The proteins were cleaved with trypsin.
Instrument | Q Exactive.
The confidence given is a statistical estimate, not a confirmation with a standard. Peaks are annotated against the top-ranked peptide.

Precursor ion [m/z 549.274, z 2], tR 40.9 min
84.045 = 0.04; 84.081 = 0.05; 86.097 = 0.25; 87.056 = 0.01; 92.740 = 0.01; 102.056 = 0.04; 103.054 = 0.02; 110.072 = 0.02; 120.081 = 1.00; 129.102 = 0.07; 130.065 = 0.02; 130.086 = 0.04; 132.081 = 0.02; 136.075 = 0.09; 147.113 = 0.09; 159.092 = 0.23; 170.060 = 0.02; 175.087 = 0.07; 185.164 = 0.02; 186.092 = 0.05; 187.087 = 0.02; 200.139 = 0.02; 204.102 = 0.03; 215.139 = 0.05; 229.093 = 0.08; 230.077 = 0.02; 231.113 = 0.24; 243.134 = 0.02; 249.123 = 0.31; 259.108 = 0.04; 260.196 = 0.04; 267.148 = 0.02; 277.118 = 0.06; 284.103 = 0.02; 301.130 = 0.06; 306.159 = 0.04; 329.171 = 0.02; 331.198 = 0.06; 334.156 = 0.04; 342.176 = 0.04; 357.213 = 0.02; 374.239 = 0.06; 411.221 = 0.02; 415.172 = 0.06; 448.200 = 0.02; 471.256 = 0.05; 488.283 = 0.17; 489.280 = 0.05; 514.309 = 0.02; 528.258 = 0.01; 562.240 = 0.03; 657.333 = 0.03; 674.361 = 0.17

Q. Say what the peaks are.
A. y(1) = 147.113; y(2) = 260.196; y(3) = 374.239; y(4) = 488.283; y(5) = 674.361; y(6)++ = 411.221; b(2) = 277.118; y(1)-H2O = 129.102; y(1)-NH3 = 130.086; y(3)-NH3 = 357.213; y(4)-NH3 = 471.256; y(5)-NH3 = 657.333; y(5)-NH3++ = 329.171; b(2)-H2O = 259.108; a(1) = 102.056; a(2) = 249.123; int(NN) = 229.093; int(WN) = 301.130; int(FW-CO) = 306.159; int(FW) = 334.156; int(NNI) = 342.176; int(WNN) = 415.172; int(FWN) = 448.200; int(WNNI) = 528.258; int(FWNN) = 562.240; imm. E-H2O = 84.045; imm. K-NH3 = 84.081; imm. L/I = 86.097; imm. N = 87.056; imm. F = 120.081; imm. W = 159.092

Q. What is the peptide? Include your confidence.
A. EFFWNNIK
Match confidence: secure

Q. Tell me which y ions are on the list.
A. y1, y2, y3, y4, y5 and y6.